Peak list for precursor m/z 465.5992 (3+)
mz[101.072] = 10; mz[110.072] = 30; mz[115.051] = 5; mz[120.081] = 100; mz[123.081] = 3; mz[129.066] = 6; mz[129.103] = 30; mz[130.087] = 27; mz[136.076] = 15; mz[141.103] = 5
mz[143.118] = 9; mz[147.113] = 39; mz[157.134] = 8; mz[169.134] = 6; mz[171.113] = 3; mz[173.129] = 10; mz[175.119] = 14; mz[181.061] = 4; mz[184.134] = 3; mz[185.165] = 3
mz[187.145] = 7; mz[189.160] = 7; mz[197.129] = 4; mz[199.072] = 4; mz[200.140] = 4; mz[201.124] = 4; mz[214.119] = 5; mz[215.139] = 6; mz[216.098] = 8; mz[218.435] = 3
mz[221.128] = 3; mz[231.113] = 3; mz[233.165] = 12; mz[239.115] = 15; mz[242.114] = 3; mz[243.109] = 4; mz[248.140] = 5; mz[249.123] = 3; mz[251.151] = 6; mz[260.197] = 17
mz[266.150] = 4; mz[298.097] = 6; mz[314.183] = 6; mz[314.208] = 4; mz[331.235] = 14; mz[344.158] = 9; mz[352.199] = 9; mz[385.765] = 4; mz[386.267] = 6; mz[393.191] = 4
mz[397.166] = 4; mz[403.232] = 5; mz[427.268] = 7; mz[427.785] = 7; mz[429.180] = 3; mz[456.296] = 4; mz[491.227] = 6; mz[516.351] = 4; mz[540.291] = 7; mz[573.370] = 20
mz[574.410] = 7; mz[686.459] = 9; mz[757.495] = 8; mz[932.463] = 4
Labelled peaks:
101.072,Q immonium
120.081,F immonium
129.103,y1-H2O
130.087,y1-NH3
147.113,y1
199.072,b2-NH3
216.098,b2
243.109,internal-NQ
260.197,y2
314.183,internal-K(gg)A
314.208,y3-NH3
331.235,y3
344.158,b3
427.268,internal-AIK(gg)
491.227,b4
573.370,y4
686.459,y5
757.495,y6
Ranking:
#1 TNQFFAIK(gg)ALK - 99%
Formula: C65H103N17O17
Theoretical neutral mass: 1393.7718 Da
Precursor mass error: +2.9 ppm
Matched intensity: 52%
Backbone bonds with an ion: 9 of 10
Protein's organism: Homo sapiens

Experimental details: Species: Homo sapiens. Proteins were digested with trypsin. Acquired on Q Exactive with HCD.